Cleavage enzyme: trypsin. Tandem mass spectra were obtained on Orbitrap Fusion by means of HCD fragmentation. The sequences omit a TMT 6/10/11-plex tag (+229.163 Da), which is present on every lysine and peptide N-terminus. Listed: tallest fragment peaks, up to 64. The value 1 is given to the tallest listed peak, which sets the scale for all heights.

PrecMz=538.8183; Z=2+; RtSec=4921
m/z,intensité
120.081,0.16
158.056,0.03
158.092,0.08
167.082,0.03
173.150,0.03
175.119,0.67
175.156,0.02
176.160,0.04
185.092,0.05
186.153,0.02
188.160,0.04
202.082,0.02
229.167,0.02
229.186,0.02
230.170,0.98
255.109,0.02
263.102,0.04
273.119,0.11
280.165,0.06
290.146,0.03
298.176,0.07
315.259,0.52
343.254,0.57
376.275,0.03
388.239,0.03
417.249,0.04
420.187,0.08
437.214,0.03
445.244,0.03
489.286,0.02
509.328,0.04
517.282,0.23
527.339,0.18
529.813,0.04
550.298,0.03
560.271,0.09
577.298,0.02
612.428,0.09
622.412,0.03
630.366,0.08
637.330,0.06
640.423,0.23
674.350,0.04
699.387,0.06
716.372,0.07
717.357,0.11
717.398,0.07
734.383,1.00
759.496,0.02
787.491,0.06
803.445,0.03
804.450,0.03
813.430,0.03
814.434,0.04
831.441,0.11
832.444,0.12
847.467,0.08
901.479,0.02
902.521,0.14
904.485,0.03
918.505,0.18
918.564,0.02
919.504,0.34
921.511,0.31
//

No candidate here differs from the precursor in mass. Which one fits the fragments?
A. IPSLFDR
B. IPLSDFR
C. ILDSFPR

Chosen: A (IPSLFDR).

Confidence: 99%
Matched peaks: 734.383 (y_6+) | 230.170 (tag ion) | 175.119 (y_1+) | 343.254 (b_1+) | 315.259 (a_1+) | 640.423 (b_4+) | 527.339 (b_3+) | 120.081 (Imm-F) | 902.521 (b_6+) | 273.119 (y_2-NH3+) | 717.357 (y_6-NH3+) | 612.428 (a_4+) | 560.271 (int(PSLFD)) | 420.187 (y_3-NH3+) | 158.092 (y_1-NH3+) | 298.176 (int(PSL)) | 716.372 (y_6-H2O+) | 787.491 (b_5+) | 637.330 (y_5+) | 280.165 (int(PSL-H2O)) | 185.092 (int(PS)) | 509.328 (b_3-H2O+) | 529.813 (parent-H2O++) | 263.102 (int(FD)) | 445.244 (int(PSLF)) | 290.146 (y_2+) | 437.214 (y_3+) | 622.412 (b_4-H2O+) | 550.298 (y_4+) | 167.082 (int(PS-H2O)) | 759.496 (a_5+)